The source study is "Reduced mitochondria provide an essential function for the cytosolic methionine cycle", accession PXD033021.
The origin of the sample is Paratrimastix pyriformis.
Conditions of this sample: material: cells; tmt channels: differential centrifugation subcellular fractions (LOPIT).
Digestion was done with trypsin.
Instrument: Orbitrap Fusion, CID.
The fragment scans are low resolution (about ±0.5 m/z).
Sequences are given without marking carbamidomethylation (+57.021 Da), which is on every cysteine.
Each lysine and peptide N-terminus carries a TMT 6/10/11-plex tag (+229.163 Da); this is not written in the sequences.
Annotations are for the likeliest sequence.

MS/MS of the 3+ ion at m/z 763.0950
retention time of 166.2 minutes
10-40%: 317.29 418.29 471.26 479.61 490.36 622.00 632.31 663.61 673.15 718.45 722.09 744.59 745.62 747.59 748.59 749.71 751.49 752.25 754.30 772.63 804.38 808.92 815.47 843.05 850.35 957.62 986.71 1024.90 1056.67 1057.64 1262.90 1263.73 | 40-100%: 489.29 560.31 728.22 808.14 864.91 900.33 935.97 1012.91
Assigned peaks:
mz,ion
317.29,y3 +AAR
418.29,y4 +T
489.29,y5 +A
560.31,y6 +A
744.59,y8 +AL
815.47,y9 +A
957.62,b7
1056.67,b8 +V
622.00,b9++ +W
772.63,b12++ +TEA
808.14,b13++ +A
864.91,b14++ +L
900.33,b15++ +A
935.97,b16++ +A
471.26,y5-H2O
663.61,b10-H2O++
728.22,b11-H2O++
1012.91,b18-H2O++
490.36,y5 M+1
Peptide call: GPYTLPVVWTEAALAATAAR
Probability correct: 90%
PTMs: only the fixed ones; Precursor error: +2.5 ppm; Share of listed intensity explained: 66%; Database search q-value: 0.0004; Protein: Uncharacterized protein (PAPYR_2733, A0ABQ8UU49); Protein positions: 269-288; Observed mass: 2286.263 Da; Residues whose order the peaks leave open: G1-V7, T10-E11, A18-R20